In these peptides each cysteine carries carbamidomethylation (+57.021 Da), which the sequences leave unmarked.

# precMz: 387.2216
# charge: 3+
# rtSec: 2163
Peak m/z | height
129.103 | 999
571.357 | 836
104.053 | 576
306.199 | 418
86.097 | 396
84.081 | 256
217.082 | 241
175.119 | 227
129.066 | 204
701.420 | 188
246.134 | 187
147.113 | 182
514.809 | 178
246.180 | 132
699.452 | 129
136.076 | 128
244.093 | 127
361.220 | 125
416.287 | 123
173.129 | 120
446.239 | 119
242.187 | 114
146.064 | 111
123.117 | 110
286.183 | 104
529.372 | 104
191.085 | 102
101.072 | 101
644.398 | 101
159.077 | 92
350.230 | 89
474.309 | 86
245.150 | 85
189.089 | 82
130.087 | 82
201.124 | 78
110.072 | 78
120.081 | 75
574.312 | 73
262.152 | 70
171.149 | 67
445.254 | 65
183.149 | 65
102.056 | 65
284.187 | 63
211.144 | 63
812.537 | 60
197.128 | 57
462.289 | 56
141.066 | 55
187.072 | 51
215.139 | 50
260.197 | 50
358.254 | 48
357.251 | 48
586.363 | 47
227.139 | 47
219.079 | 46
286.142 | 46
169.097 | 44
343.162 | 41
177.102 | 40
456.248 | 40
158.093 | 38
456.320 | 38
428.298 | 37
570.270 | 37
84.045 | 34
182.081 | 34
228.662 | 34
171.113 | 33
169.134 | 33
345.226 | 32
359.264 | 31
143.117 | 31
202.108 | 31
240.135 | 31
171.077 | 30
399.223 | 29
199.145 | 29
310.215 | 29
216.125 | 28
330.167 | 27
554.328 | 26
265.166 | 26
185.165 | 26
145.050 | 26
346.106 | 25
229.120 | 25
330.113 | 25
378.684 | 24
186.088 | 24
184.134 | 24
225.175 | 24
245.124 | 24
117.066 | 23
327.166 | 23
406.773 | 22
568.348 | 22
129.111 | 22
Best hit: MSEIKPLVSR
Conf.: 0.99
Mods: none; Molecular formula: C50H90N14O15S; Bond coverage: 9 of 9; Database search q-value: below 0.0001; Neutral mass: 1158.643 Da; Order taken from the database: none
Assignments: {"y1": 175.119, "y2": 262.152, "y3": 361.220, "y4": 474.309, "y5": 571.357, "y5(2+)": 286.183, "y6": 699.452, "y6(2+)": 350.230, "y7": 812.537, "y7(2+)": 406.773, "y9(2+)": 514.809, "b2": 219.079, "y1-17": 158.093, "y2-17": 245.124, "y5-17": 554.328, "y8-18(2+)": 462.289, "b3-18": 330.113, "a2": 191.085, "int PLV": 310.215, "int SEI": 330.167, "imm. E-18": 84.045, "imm. K-17": 84.081, "imm. L/I": 86.097, "imm. E": 102.056, "imm. M": 104.053}

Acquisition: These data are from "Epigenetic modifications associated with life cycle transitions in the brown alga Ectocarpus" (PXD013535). The sample derives from Ectocarpus siliculosus. Experimental condition: strain: Ec32; material: histones from isolated nuclei; extract: acid-extracted histones, SDS-PAGE gel band, protease digest. Digestion of the proteins employed trypsin. The measurements used Q Exactive HF-X as the mass spectrometer and HCD for fragmentation.